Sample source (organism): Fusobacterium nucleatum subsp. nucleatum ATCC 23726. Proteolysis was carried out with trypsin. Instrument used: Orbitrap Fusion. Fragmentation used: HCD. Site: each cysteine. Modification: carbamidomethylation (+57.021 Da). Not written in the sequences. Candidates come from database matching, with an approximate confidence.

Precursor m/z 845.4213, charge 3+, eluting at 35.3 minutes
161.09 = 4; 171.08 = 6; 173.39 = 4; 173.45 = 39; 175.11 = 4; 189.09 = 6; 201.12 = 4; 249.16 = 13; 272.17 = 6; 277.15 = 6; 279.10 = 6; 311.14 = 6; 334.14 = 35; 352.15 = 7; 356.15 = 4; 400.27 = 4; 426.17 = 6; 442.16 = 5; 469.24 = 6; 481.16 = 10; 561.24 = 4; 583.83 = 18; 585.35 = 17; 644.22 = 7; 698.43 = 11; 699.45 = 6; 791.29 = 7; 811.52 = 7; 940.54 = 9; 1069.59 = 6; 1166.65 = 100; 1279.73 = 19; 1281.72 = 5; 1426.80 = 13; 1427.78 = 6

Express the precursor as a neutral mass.
2533.242 Da, calculated as (m/z − 1.00728) × 3.

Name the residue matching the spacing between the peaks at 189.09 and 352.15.
The distance between the peaks is 163.06, which fits the residue mass of tyrosine (Y), 163.06.

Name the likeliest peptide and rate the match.
STYLSDYDYFLPEELIGQKPR
Conf.: high, 99%
Not ruled out: none found

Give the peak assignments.
161.09,a2
171.08,b2-18
189.09,b2
201.12,internal-LS
249.16,internal-YL-28
272.17,y2
277.15,internal-YL
279.10,internal-DY
311.14,internal-YF
334.14,b3-18
352.15,b3
400.27,y3
426.17,internal-DYF
442.16,internal-YDY
481.16,internal-SDYD
583.83,y10^2
585.35,y5
698.43,y6
811.52,y7
940.54,y8
1069.59,y9
1166.65,y10
1279.73,y11
1426.80,y12

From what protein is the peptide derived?
S-adenosylmethionine:tRNA ribosyltransferase-isomerase (queA, Q8R620), residues 10 to 30.

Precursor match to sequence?
The calculated value is m/z 845.4198, and the resulting error is +1.7 ppm.

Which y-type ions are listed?
y2, y3, y5, y6, y7, y8, y9, y10, y11 and y12.